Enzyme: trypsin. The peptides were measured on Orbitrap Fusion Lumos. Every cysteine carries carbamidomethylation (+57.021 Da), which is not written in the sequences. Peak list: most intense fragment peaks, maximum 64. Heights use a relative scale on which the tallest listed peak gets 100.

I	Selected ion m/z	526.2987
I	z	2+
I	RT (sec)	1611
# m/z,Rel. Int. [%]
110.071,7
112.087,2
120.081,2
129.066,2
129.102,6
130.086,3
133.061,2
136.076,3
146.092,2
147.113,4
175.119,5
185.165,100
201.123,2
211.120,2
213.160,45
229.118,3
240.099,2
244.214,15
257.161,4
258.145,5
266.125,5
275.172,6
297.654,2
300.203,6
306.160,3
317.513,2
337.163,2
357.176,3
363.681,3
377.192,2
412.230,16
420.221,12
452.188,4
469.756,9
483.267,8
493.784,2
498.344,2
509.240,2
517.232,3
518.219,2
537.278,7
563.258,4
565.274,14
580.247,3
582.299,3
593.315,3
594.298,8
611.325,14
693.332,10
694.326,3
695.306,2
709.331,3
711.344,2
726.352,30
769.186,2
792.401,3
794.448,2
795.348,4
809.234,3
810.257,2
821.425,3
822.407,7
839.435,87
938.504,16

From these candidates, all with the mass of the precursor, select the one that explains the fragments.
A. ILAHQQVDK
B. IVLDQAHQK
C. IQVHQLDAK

B. b and y ions matched in the spectrum: 3 for A, 12 for B and 3 for C.

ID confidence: 99%
Annotation: 147.113 = y(1), 275.172 = y(2), 412.230 = y(3), 483.267 = y(4), 611.325 = y(5), 726.352 = y(6), 363.681 = y(6)++, 839.435 = y(7), 420.221 = y(7)++, 938.504 = y(8), 469.756 = y(8)++, 213.160 = b(2), 129.102 = y(1)-H2O, 130.086 = y(1)-NH3, 257.161 = y(2)-H2O, 258.145 = y(2)-NH3, 594.298 = y(5)-NH3, 297.654 = y(5)-NH3++, 709.331 = y(6)-NH3, 821.425 = y(7)-H2O, 822.407 = y(7)-NH3, 185.165 = a(2), 201.123 = internal LD-CO, 229.118 = internal LD, 266.125 = internal HQ, 337.163 = internal QAH, 357.176 = internal LDQ, 452.188 = internal DQAH, 110.071 = immonium H